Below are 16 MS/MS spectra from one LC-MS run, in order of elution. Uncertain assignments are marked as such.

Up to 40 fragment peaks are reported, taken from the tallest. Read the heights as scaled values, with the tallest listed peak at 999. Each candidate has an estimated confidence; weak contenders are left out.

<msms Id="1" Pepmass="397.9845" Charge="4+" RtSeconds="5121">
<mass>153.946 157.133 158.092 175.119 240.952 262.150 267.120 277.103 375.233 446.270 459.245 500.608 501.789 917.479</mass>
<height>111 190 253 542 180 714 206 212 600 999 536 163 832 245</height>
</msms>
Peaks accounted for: 446.270 y4; 262.150 y2; 375.233 y3; 175.119 y1; 459.245 b8²⁺; 158.092 y1-NH3; 917.479 b8
Rank 1: FTRKPTGEILAISR - strong

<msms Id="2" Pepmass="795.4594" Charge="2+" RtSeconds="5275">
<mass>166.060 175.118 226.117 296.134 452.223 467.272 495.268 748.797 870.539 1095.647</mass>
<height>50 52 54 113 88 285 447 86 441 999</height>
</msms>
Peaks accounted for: 1095.647 y10; 495.268 b5; 870.539 y8; 467.272 a5; 296.134 int(ASH); 226.117 int(PQ); 175.118 y1
Rank 1: AKASHPQPTLLALSR - weak

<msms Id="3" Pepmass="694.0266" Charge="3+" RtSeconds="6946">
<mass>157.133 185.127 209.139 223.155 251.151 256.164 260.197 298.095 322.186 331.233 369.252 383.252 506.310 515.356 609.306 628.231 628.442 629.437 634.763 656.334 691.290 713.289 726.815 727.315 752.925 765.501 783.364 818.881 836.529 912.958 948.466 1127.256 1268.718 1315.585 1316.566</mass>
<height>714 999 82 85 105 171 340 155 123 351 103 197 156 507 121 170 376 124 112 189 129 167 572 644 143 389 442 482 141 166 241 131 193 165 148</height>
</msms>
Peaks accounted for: 185.127 b2; 157.133 a2; 727.315 b13²⁺ M+1; 726.815 b13²⁺; 515.356 y5; 818.881 b15²⁺; 783.364 b14²⁺; 765.501 y7; 628.442 y6; 331.233 y3; 260.197 y2; 948.466 y17²⁺; 383.252 y7²⁺; 1268.718 y12; 656.334 y18³⁺; 256.164 b3; 713.289 b6; 912.958 y16²⁺; 1315.585 b12; 298.095 int(C(cam)H); 752.925 y14²⁺; 836.529 y8; 322.186 int(AHL); 251.151 int(HL); 369.252 int(LAIA); 223.155 int(HL-CO)
Rank 1: LAAC(cam)C(cam)HVTTETAHLAIALK - very strong

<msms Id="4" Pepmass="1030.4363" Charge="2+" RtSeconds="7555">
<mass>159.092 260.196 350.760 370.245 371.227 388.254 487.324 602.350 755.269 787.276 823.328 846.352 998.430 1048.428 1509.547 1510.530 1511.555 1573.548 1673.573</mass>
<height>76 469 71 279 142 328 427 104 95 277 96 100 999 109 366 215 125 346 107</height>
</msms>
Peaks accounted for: 998.430 parent-CH4SO²⁺; 260.196 y2; 487.324 y4; 1509.547 b12-CH4SO; 1573.548 b12; 388.254 y3; 370.245 y3-H2O; 787.276 b12²⁺; 371.227 y3-NH3; 602.350 y5; 846.352 b7-CH4SO; 159.092 imm W
Rank 1: SPFC(cam)RM(ox)DSDC(cam)WDVQLK - strong

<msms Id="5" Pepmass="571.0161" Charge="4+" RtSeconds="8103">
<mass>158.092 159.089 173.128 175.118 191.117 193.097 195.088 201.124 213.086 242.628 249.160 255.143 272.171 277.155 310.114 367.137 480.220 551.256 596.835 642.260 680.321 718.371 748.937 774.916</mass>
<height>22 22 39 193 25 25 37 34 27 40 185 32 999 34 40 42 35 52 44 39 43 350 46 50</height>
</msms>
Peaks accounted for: 272.171 y2; 175.118 y1; 249.160 int(LY-CO); 551.256 b6; 680.321 b7-H2O; 367.137 b4; 242.628 y4²⁺; 310.114 b3; 195.088 int(GH); 480.220 b5; 277.155 int(LY); 255.143 y2-NH3; 213.086 int(PD); 158.092 y1-NH3
Rank 1: DGHGLAFFDGTHLYEHPDPR - strong

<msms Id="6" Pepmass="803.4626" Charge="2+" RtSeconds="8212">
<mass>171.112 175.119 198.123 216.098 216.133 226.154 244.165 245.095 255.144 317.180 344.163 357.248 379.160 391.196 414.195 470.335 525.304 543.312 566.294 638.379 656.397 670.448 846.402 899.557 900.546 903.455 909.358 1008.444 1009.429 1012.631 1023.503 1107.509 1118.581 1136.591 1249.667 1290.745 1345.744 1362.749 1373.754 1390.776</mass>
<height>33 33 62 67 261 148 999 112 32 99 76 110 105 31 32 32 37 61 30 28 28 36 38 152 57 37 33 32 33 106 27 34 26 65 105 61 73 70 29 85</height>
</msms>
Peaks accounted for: 244.165 y2; 216.133 b2; 899.557 y8; 226.154 y2-H2O; 357.248 y3; 1012.631 y9; 1249.667 b11; 379.160 int(TNY); 317.180 b3; 1390.776 y12; 1345.744 b12-NH3; 1362.749 b12; 216.098 int(TN); 1136.591 b10; 198.123 b2-H2O; 670.448 y6; 414.195 b4-NH3; 470.335 y4; 391.196 int(NYL); 1373.754 y12-NH3; 1023.503 b9; 1118.581 b10-H2O
Rank 1: SKTNYLTQSLLLPK - very strong

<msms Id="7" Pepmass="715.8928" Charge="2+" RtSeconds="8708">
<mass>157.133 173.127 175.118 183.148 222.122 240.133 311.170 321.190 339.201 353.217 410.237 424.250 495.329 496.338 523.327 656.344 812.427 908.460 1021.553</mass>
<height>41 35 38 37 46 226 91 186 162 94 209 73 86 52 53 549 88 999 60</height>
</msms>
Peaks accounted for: 908.460 y7; 240.133 b2; 410.237 b4; 321.190 b3-H2O; 339.201 b3; 495.329 a5; 1021.553 y8; 523.327 b5; 222.122 b2-H2O; 175.118 y1
Rank 1: (pyro)-QKVALPTYPFQR - strong

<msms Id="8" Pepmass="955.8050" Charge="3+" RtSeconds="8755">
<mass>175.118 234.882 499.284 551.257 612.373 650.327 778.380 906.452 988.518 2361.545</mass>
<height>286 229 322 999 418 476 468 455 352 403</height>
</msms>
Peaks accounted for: 551.257 y5; 650.327 y6; 778.380 y7; 906.452 y8; 612.373 b6; 499.284 b5; 175.118 y1
Rank 1: AAEKVIFGDAEVTTGAGNDLQQVTGM(ox)AR - strong

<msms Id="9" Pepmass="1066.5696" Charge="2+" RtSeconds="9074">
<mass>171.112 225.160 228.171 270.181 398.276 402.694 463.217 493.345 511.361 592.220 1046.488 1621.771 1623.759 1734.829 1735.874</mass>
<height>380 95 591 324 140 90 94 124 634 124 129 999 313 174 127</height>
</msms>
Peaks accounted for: 1621.771 y15; 511.361 b5; 228.171 int(VK); 171.112 b2; 270.181 b3; 398.276 b4; 493.345 b5-H2O; 592.220 int(PYDTD); 463.217 y5
Rank 1: AVVKIPYDTDVQQVLGDGSK - strong

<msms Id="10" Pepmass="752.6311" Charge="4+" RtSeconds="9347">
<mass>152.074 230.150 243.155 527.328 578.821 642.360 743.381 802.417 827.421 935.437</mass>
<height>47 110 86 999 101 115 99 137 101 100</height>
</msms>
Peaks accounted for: 527.328 y5; 802.417 y15²⁺; 642.360 y6; 230.150 b2; 578.821 y11²⁺; 743.381 y14-NH3²⁺
Rank 1: TKTPTLDEFGSNLTQM(ox)ASEGKLDPVVGR - weak

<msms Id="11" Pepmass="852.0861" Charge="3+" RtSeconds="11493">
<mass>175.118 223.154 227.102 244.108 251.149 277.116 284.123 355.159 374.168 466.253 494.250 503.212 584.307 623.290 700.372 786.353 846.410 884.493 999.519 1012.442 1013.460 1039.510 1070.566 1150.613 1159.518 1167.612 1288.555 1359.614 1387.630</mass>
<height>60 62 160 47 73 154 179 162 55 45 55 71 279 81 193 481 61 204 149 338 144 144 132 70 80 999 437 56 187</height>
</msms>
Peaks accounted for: 1167.612 y10; 786.353 b6; 1288.555 b10; 1012.442 b8; 584.307 y10²⁺; 1387.630 b11; 284.123 int(PDA); 227.102 int(PE); 277.116 int(EF); 1070.566 y9; 623.290 b5; 1159.518 b9; 251.149 b2; 503.212 int(PEFE); 1150.613 y10-NH3; 223.154 a2; 846.410 parent-NH3³⁺; 494.250 b4; 374.168 int(PEF); 244.108 int(GW); 466.253 a4
Rank 1: HLGWEYPEFEVPPDALSHFRK - strong

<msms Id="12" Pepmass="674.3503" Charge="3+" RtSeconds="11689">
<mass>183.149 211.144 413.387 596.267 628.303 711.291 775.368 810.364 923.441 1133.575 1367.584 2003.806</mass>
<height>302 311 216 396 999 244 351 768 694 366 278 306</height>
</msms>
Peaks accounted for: 628.303 b6; 810.364 y6; 923.441 y7; 596.267 y4; 1133.575 y9; 775.368 b7; 211.144 int(LP); 183.149 int(LP-CO); 711.291 y5
Rank 1: GREGIDFLPLLVDYEER - strong

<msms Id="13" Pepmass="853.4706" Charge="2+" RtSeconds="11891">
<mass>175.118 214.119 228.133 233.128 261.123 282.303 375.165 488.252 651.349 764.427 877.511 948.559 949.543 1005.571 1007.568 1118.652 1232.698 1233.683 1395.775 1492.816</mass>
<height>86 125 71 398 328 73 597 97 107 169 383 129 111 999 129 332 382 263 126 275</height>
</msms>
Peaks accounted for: 1005.571 y9; 375.165 int(NPY); 233.128 int(PY-CO); 877.511 y7; 1232.698 y11; 1118.652 y10; 261.123 int(PY); 1492.816 y13; 764.427 y6; 948.559 y8; 1395.775 y12; 214.119 b2; 651.349 y5; 488.252 int(PYNL); 175.118 y1; 228.133 int(NL)
Rank 1: VNPYNLGALIALYER - very strong

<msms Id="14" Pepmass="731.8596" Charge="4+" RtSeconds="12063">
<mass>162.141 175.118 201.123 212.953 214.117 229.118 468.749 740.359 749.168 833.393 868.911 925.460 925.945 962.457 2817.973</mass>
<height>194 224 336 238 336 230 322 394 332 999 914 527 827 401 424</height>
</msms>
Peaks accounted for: 833.393 b7; 868.911 y15²⁺; 925.460 y16²⁺; 962.457 b8; 740.359 y12²⁺; 201.123 a2; 468.749 y7²⁺; 229.118 b2; 175.118 y1
Rank 1: EVYEALQELLAGEVEAEDAERYIER - strong

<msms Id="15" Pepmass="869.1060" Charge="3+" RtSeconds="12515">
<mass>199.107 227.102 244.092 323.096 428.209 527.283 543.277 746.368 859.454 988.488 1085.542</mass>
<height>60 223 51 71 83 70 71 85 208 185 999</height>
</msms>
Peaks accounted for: 1085.542 y9; 227.102 int(PE); 859.454 y7; 988.488 y8; 746.368 y6; 428.209 b5; 543.277 y9²⁺; 527.283 b6; 199.107 int(PE-CO); 244.092 int(EN)
Rank 1: ADAGLVVYLFENEVPEIEDEVVR - strong

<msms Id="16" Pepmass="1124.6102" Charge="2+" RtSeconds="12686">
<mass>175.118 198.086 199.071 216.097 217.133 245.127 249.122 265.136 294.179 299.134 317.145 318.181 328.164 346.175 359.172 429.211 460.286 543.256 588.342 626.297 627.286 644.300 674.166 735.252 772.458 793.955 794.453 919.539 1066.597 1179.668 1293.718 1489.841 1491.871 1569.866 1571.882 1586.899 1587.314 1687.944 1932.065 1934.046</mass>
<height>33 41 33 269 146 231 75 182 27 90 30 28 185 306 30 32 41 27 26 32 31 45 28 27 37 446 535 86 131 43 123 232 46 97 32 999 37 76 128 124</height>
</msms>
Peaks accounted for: 1586.899 y14; 794.453 y14²⁺ M+1; 793.955 y14²⁺; 346.175 int(TPF); 216.097 b2; 1489.841 y13; 245.127 int(PF); 328.164 int(TPF-H2O); 217.133 int(PF-CO); 1066.597 y9; 1932.065 y17; 1293.718 y11; 1569.866 y14-NH3; 299.134 b3-H2O; 919.539 y8; 1687.944 y15; 249.122 int(FT); 644.300 b6-H2O; 1179.668 y10; 198.086 b2-H2O; 460.286 y4; 772.458 y7; 175.118 y1; 199.071 b2-NH3; 317.145 b3; 543.256 b5-H2O; 294.179 int(PPV); 588.342 y5
Rank 1: NTTPFTPPVNLFFALQATLR - very strong

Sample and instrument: Protease for the digest: trypsin. The measurements were made on Q Exactive HF.